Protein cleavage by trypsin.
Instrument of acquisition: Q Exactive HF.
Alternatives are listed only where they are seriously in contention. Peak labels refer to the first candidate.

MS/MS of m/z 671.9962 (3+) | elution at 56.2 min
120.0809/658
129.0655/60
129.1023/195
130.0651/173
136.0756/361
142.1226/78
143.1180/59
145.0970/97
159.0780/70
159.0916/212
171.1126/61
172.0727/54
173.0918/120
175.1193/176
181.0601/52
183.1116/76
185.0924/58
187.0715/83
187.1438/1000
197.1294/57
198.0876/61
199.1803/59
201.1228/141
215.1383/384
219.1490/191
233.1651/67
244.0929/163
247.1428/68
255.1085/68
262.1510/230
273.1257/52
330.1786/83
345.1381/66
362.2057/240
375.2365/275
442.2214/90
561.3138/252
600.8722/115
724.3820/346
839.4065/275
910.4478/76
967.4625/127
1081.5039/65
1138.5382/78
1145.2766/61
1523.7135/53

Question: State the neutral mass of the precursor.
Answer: The expression (m/z − 1.00728) × 3 evaluates to 2012.967 Da.

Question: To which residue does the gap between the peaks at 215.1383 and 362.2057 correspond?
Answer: The match is phenylalanine (F): gap 147.0674, residue mass 147.0684.

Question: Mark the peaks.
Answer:
| m/z | ion |
|---|---|
| 175.1193 | y1 +R |
| 262.1510 | y2 +S |
| 375.2365 | y3 +I |
| 561.3138 | y4 +W |
| 724.3820 | y5 +Y |
| 839.4065 | y6 +D |
| 910.4478 | y7 +A |
| 967.4625 | y8 +G |
| 1081.5039 | y9 +N |
| 1138.5382 | y10 +G |
| 215.1383 | b2 +TI |
| 362.2057 | b3 +F |
| 197.1294 | b2-H2O |
| 187.1438 | a2 |
| 129.0655 | AG internal |
| 145.0970 | TA-CO internal |
| 159.0780 | DA-CO internal |
| 172.0727 | GN internal |
| 173.0918 | TA internal |
| 183.1116 | VT-H2O internal |
| 187.0715 | DA internal |
| 201.1228 | VT internal |
| 219.1490 | FV-CO internal |
| 244.0929 | AGD internal |
| 247.1428 | FV internal |
| 345.1381 | TAGD internal |
| 120.0809 | imm F |
| 136.0756 | imm Y |
| 159.0916 | imm W |

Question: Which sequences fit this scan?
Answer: {"TIFVTAGDAGNGADYWISR": 0.99}

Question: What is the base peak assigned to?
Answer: Peak at m/z 187.1438, assigned a2: the first 2 residues (TI), charge 1+, minus CO.